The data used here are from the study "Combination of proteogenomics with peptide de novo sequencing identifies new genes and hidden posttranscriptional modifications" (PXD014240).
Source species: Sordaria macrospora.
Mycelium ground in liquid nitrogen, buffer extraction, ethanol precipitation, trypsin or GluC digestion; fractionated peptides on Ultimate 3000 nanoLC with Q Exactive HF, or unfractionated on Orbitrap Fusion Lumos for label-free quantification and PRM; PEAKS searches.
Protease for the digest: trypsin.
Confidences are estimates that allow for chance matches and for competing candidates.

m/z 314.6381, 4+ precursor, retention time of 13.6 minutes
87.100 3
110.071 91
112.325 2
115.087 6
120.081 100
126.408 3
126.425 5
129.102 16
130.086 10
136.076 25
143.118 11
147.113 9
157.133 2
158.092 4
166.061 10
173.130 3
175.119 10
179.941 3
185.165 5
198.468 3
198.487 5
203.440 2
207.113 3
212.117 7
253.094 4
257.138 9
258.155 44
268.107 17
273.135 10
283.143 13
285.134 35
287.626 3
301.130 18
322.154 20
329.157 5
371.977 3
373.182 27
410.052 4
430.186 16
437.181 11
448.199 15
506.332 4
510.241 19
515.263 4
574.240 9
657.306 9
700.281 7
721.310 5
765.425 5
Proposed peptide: SFHYFHDM[Oxidation]R - 99%
Chemical formula: C57H74N16O15S; Intensity explained: 72%; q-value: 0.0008; Source protein: Neutral ceramidase (SMACR_03841, A0A8S9A0L2); Taxon: Sordaria macrospora; Stretches of unproven order: S1-Y4
Annotation:
- imm. H, 110.071
- imm. F, 120.081
- imm. Y, 136.076
- y1-NH3, 158.092
- y1, 175.119
- a2, 207.113
- int. HD, 253.094
- int. FH-CO, 257.138
- y2-CH4SO, 258.155
- int. HY-CO, 273.135
- int. FH, 285.134
- y4²⁺, 287.626
- int. HY, 301.130
- y2, 322.154
- y3-CH4SO, 373.182
- y3, 437.181
- int. FHY, 448.199
- y4-CH4SO, 510.241
- y4, 574.240
- y5-CH4SO, 657.306
- y5, 721.310